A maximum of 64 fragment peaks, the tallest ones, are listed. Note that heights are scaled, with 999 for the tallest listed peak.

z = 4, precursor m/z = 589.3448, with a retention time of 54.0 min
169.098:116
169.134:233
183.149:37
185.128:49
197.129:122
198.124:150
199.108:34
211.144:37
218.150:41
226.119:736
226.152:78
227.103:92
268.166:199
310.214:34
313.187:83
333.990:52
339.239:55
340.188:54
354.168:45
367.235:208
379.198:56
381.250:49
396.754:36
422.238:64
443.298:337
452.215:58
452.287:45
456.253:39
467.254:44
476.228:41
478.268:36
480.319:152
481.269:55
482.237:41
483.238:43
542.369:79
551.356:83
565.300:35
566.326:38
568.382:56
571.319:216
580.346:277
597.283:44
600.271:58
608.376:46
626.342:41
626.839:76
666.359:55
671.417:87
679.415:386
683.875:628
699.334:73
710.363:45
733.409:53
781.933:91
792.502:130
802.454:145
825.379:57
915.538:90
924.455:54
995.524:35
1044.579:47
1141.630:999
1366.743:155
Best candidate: LAQPAVVLPVPQPEIMEVPKAK
Estimated probability: 0.99
PTMs: none | Molecular formula: C109H184N26O29S | Precursor error: +2.4 ppm | Explained intensity: 84% | Bond coverage: 15 of 21 | Species: Homo sapiens | Neutral mass: 2353.350 Da
Fragment matches:
int PA: 169.098
int PV-CO: 169.134
int LP-CO: 183.149
b2: 185.128
int PV: 197.129
int QP-CO: 198.124
int PE-CO: 199.108
int LP: 211.144
y2: 218.150
int QP: 226.119
int PE: 227.103
int PAV: 268.166
int VLP: 310.214
b3: 313.187
int PEI: 340.188
int PAVV: 367.235
int PVPQ: 422.238
y4: 443.298
int PQPE: 452.215
y12+++: 456.253
int PAVVL: 480.319
y5: 542.369
int PQPEI: 565.300
y10++: 571.319
b6: 580.346
int PEIME: 600.271
y11-H2O++: 626.342
y11-NH3++: 626.839
y6: 671.417
b7: 679.415
y12++: 683.875
y13++: 733.409
y14++: 781.933
b8: 792.502
y7: 802.454
y8: 915.538
y9: 1044.579
y10: 1141.630
y12: 1366.743

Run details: Species: Homo sapiens. Conditions of this sample: material: breast milk. Note that fragmentation was by HCD.